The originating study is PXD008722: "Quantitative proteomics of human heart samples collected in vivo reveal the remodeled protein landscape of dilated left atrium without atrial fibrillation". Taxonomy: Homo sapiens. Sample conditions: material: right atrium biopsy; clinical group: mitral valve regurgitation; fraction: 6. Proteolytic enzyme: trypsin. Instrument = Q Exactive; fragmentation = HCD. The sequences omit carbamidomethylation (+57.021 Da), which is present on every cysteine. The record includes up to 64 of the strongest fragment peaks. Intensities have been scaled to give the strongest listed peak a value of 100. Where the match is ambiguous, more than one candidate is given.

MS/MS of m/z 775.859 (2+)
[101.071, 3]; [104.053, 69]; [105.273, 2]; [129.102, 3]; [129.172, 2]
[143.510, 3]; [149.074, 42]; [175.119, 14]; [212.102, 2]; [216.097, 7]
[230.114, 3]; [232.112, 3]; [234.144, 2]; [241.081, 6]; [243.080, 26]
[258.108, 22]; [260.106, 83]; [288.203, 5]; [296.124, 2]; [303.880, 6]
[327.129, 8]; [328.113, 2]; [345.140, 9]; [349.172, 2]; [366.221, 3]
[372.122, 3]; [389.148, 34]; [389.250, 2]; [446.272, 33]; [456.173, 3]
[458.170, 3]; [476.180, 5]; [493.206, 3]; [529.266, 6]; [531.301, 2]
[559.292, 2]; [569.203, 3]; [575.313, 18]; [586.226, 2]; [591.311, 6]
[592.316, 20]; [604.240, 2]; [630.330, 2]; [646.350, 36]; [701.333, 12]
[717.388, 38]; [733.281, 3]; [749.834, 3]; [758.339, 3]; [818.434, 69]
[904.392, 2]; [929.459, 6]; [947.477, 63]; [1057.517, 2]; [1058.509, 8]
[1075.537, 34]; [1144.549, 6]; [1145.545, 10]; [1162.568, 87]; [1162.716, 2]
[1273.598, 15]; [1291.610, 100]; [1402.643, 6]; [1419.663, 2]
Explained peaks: 101.071 Imm-Q | 104.053 Imm-M | 175.119 y1+ | 216.097 internal SQ | 230.114 internal QE-CO | 232.112 a2+ | 243.080 b2-NH3+ | 258.108 internal QE | 260.106 b2+ | 288.203 y2+ | 327.129 internal QES-H2O | 345.140 internal QES | 372.122 b3-NH3+ | 389.148 b3+ | 389.250 y3+ | 446.272 y4+ | 458.170 b4-H2O+ | 476.180 b4+ | 529.266 y10-H2O++ | 575.313 y5+ | 586.226 b5-H2O+ | 604.240 b5+ | 646.350 y6+ | 701.333 y13-H2O++ | 717.388 y7+ | 733.281 b6+ | 818.434 y8+ | 929.459 y9-H2O+ | 947.477 y9+ | 1057.517 y10-H2O+ | 1058.509 y10-NH3+ | 1075.537 y10+ | 1144.549 y11-H2O+ | 1145.545 y11-NH3+ | 1162.568 y11+ | 1273.598 y12-H2O+ | 1291.610 y12+ | 1402.643 y13-NH3+ | 1419.663 y13+
Best hit: MQESQETAAEGTLR (very strong, 99%)
Modifications: none
Elemental formula: C61H103N19O26S
Calculated mass: 1549.7042 Da
Share of listed intensity explained: 87%
Backbone bonds with an ion: 13 of 13
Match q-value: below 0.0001
Precursor neutral mass: 1549.703 Da